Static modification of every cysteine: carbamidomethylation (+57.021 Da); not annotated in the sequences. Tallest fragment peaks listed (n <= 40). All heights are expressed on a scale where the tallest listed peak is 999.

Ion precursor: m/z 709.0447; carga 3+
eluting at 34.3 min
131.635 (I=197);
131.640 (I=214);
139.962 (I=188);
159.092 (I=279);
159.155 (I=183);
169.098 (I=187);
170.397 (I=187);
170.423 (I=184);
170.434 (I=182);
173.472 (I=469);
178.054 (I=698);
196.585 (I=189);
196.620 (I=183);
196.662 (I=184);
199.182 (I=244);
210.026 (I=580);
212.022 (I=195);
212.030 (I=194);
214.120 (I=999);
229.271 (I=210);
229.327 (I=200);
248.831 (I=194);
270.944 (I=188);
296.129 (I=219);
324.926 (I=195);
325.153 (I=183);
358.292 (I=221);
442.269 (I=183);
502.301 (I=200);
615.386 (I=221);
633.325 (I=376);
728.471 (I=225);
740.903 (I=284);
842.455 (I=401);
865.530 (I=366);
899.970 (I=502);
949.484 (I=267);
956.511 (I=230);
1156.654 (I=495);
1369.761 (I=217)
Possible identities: {"VNLDWQNVYQHLIQNLK": "99%"}
PTMs: none | Elemental formula: C97H149N27O27 | Calculated monoisotopic mass: 2124.1116 Da | Error: +0.3 ppm | Share of listed intensity explained: 39% | Cleavages seen: 9 of 16 | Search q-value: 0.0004 | Residues the ladder does not order: V1-N2, W5-Q6, N7-V8, Y9-Q10, Q14-K17
Fragment matches: 214.120 b2, 899.970 y14^2, 1156.654 y9, 842.455 y13^2, 865.530 y7, 740.903 y12-NH3^2, 159.092 immonium W, 956.511 y15^2, 728.471 y6, 615.386 y5, 1369.761 y11, 502.301 y4

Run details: The sample under study is from Candidatus Kuenenia stuttgartensis. Sample conditions: run type: fraction series; strain: CSTR1; material: cell extract; extract: size exclusion fraction F18 (0.5 mL); fraction: F18. Protease for the digest: trypsin. How were the spectra acquired? On Orbitrap Fusion, using HCD.